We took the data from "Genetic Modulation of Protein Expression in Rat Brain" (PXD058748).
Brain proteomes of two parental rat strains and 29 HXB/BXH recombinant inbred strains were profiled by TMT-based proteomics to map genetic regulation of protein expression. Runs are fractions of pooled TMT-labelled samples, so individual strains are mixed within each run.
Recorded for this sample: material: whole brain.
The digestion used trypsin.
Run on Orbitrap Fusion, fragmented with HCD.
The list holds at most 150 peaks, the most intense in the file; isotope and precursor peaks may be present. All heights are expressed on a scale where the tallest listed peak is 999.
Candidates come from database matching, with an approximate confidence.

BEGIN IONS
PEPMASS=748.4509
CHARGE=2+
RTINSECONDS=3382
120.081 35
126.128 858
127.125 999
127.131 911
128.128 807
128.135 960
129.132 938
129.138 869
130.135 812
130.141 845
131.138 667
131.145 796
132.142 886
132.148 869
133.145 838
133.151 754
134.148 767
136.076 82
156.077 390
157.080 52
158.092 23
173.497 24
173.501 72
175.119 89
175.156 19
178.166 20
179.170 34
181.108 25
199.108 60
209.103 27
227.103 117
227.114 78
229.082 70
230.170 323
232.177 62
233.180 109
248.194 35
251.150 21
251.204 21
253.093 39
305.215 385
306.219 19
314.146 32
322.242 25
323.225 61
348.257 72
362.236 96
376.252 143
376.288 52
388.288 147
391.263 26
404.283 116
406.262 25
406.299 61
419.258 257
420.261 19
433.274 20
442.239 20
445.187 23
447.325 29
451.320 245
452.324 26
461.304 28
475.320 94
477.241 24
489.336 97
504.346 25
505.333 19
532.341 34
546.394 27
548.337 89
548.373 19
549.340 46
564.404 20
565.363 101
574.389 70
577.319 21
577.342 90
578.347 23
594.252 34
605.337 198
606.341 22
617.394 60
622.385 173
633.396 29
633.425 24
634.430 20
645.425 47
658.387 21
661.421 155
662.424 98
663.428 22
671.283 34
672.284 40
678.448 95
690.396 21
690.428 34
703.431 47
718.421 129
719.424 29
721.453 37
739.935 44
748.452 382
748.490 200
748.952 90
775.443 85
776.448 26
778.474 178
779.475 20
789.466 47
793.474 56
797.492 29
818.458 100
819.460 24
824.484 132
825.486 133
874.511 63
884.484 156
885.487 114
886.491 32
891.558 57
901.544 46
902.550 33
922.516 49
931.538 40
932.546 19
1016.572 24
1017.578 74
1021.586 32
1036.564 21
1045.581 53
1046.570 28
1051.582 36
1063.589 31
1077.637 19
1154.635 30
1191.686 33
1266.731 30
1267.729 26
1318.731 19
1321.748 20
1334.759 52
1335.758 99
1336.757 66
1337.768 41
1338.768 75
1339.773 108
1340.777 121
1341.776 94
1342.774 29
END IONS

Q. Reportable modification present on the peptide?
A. Yes, the peptide carries a TMTpro tag on the N-terminus and a TMTpro tag on K8.

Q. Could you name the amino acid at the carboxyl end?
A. K = lysine.

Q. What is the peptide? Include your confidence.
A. [+304.2071]-NWIGVGNK[+304.2071]
Conf.: 90%

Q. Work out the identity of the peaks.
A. 451.320: y1, 565.363: y2, 622.385: y3, 721.453: y4, 778.474: y5, 891.558: y6, 1077.637: y7, 419.258: b1, 605.337: b2, 718.421: b3, 775.443: b4, 874.511: b5, 931.538: b6, 1045.581: b7, 548.337: y2-NH3, 391.263: a1, 577.342: a2, 690.428: a3, 1017.578: a7, 739.935: p-NH3(2+), 748.452: p(2+), 305.215: cleaved tag, 126.128: reporter ion, 127.125: reporter ion, 127.131: reporter ion, 128.128: reporter ion, 128.135: reporter ion, 129.132: reporter ion, 129.138: reporter ion, 130.135: reporter ion, 130.141: reporter ion, 131.138: reporter ion, 131.145: reporter ion, 132.142: reporter ion, 132.148: reporter ion, 133.145: reporter ion, 133.151: reporter ion, 134.148: reporter ion, 306.219: cleaved tag M+1, 420.261: b1 M+1, 452.324: y1 M+1, 549.340: y2-NH3 M+1, 578.347: a2 M+1, 606.341: b2 M+1, 719.424: b3 M+1, 748.952: p(2+) M+1, 776.448: b4 M+1, 779.475: y5 M+1, 932.546: b6 M+1

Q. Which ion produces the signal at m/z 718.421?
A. What appears at m/z 718.421 is b3, namely the first 3 residues (NWI), charge 1+.

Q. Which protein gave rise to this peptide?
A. C-type lectin domain family 2 member D2 (Clec2d2, A4KWA5), residues 115 to 122; number of other genes with the same peptide: 6.

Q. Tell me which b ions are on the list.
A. b1, b2, b3, b4, b5, b6 and b7.

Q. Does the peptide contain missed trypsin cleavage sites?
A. Zero.